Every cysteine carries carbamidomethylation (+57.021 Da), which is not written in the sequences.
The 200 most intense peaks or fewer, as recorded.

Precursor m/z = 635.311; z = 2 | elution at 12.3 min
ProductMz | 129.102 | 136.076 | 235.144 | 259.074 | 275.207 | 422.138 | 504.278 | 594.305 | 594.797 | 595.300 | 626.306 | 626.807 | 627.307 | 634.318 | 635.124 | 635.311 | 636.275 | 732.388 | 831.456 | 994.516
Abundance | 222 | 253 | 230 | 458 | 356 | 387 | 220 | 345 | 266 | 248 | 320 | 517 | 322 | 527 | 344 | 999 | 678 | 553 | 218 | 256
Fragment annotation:
  129.10 y1-18
  136.08 Y immonium
  259.07 b2-17
  275.21 y2
  422.14 b3-17
  504.28 y4
  626.31 prec-18^2
  635.31 prec^2
  732.39 y6
  831.46 y7
  994.52 y8
Peptide: QM[Oxidation]YVIDNDKK (very high, 99%)
PTMs: oxidation on M2
Monoisotopic mass: 1268.6071 Da
Intensity explained: 55%
Bonds covered: 5 of 9
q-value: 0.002

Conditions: Metaproteomic analysis of biological traces recovered from historical garments to identify proteins from humans, microbes and other organisms. Thirteen textile samples were analysed. Proteins were cut into peptides with trypsin. The measurements were made on Orbitrap Astral.